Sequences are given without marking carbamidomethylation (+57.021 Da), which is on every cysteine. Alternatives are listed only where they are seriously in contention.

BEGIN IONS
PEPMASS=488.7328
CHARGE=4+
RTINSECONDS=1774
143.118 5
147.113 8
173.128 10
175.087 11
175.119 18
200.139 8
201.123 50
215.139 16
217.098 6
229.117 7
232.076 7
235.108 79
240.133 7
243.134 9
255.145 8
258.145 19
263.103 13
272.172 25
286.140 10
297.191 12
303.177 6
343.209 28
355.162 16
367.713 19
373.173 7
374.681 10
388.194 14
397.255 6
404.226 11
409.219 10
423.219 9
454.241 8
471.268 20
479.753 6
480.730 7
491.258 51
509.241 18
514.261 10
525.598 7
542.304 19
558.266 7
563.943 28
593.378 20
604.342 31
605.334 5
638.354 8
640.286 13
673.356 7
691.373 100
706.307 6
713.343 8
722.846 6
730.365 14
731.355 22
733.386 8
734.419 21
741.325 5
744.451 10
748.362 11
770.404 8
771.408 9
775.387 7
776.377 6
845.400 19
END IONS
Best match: DFDIERPPHDGMAQAPR 0.99
Chemical formula: C83H126N26O27S
Theoretical neutral mass: 1950.9006 Da
Bond coverage: 11 of 16
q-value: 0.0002
Observed mass: 1950.902 Da
Fragment ions:
* 235.108 = a2
* 563.943 = y15+++
* 343.209 = y3
* 272.172 = y2
* 731.355 = y13++
* 471.268 = y4
* 845.400 = y8
* 542.304 = y5
* 175.119 = y1
* 730.365 = y7
* 640.286 = b11++
* 263.103 = b2
* 514.261 = DIER internal
* 454.241 = y4-NH3
* 255.145 = y2-NH3
* 713.343 = y7-NH3
* 525.598 = y14+++
* 722.846 = y13-NH3++
* 741.325 = b13++

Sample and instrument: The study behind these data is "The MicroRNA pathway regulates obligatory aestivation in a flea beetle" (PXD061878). Species sampled: Psylliodes chrysocephalus. Sample details: material: whole body, adult females (pool of 4). enzyme=trypsin. MS/MS on Q Exactive, fragmentation by HCD.